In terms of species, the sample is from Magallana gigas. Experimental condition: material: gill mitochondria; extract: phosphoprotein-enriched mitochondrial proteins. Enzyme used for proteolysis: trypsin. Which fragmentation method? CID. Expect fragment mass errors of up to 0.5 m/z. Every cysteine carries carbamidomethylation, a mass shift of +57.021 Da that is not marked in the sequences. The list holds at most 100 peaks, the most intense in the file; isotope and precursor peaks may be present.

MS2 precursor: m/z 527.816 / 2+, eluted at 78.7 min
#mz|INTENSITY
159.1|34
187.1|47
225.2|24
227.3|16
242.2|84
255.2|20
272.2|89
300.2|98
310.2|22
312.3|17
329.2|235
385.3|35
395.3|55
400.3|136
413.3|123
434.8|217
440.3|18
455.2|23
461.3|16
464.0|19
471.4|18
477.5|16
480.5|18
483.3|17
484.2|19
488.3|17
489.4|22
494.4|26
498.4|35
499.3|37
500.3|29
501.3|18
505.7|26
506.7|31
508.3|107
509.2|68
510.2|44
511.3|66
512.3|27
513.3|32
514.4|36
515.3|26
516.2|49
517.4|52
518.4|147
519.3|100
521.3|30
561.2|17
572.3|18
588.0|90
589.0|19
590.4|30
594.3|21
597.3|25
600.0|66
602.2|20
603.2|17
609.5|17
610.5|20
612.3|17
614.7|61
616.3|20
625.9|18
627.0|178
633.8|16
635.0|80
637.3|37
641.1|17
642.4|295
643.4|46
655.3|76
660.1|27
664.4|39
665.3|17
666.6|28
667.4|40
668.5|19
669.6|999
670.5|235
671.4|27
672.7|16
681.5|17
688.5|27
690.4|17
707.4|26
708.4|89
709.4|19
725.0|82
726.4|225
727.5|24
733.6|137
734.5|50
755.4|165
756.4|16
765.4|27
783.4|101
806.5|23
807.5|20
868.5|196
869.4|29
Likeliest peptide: SVLLLEAGPR
Assignment confidence: very high
Not ruled out: -
Formula: C47H83N13O14 | Calculated monoisotopic mass: 1053.6182 Da | Matched intensity: 41% | Bonds covered: 6 of 9 | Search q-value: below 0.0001 | Precursor neutral mass: 1053.617 Da
Ions assigned: {"159.1": "a2", "187.1": "b2", "255.2": "y2-NH3", "272.2": "y2 or a3", "300.2": "b3", "329.2": "y3", "385.3": "a4", "395.3": "b4-H2O", "400.3": "y4", "413.3": "b4", "434.8": "y8++", "508.3": "b5-H2O", "511.3": "y5-H2O", "637.3": "b6-H2O", "642.4": "y6", "643.4": "y6 isotope", "655.3": "b6", "708.4": "b7-H2O", "709.4": "b7-H2O isotope", "726.4": "b7", "727.5": "b7 isotope", "755.4": "y7", "756.4": "y7 isotope", "765.4": "b8-H2O", "783.4": "b8", "868.5": "y8", "869.4": "y8 isotope"}